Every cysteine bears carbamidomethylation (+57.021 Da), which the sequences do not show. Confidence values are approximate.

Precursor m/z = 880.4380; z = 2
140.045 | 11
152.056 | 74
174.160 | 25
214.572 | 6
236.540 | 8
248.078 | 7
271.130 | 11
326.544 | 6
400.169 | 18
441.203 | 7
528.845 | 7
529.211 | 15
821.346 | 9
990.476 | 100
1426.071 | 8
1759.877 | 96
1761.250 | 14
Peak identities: y10 at 990.476 | parent at 1759.877 | b3 at 400.169 | b4 at 529.211 | b2 at 271.130
ID: [Formyl]-EIEELKPEIASSGSSR, low, 40%; else another sequence or form, low, 60%
Precursor neutral mass: 1758.861 Da

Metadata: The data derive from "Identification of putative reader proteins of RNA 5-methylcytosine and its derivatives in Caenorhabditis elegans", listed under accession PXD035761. The sample under study is from Caenorhabditis elegans. Experimental condition: material: whole worm lysate, RNA bait pulldown; time: gravid adult; medium: NGM plates with E. coli HB101. Protein digestion was performed with trypsin. Spectra were acquired on Q Exactive. Fragment peaks have been charge-reduced to 1+ wherever their charge could be determined.